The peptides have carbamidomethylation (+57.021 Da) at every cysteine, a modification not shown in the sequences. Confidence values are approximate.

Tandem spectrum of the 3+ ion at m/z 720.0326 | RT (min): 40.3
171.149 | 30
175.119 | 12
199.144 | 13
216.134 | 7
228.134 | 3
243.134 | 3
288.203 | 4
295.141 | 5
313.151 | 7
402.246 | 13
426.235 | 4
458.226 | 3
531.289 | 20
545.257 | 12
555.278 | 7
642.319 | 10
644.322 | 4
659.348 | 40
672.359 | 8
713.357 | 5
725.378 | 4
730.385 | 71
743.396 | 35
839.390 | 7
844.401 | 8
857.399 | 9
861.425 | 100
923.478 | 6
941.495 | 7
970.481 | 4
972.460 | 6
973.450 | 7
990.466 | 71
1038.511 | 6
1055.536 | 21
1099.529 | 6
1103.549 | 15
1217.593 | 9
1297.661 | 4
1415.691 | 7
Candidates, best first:
- VVSKEEAPTNLEMAQENLR | high
Elemental formula: C90H152N26O33S
Error: +1.1 ppm
Intensity explained: 93%
Bond coverage: 13 of 18
Taxon: Schistosoma mansoni
Neutral mass: 2157.076 Da
Annotation: 171.149 a2; 175.119 y1; 199.144 b2; 216.134 SK internal; 228.134 NL internal; 243.134 LE internal; 288.203 y2; 295.141 PTN-H2O internal; 313.151 PTN internal; 402.246 y3; 426.235 PTNL internal; 458.226 KEEA internal; 531.289 y4; 555.278 PTNLE internal; 642.319 y5-NH3; 659.348 y5; 672.359 b6; 713.357 y6-NH3; 725.378 b7-H2O; 730.385 y6; 743.396 b7; 844.401 y7-NH3; 861.425 y7; 923.478 b9-H2O; 941.495 b9; 972.460 y8-H2O; 973.450 y8-NH3; 990.466 y8; 1038.511 b10-NH3; 1055.536 b10; 1103.549 y9; 1217.593 y10; 1297.661 b12; 1415.691 y12

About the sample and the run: Sample origin: Schistosoma mansoni. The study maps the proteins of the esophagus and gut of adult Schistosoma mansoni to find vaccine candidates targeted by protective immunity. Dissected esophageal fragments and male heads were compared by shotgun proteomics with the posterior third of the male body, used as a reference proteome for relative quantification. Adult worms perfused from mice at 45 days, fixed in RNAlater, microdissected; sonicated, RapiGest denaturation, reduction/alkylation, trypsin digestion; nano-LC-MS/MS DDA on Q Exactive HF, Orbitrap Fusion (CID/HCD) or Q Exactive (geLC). Conditions of this sample: material: esophageal fragment; time: adult, 45 days after mouse infection. The protease used was trypsin.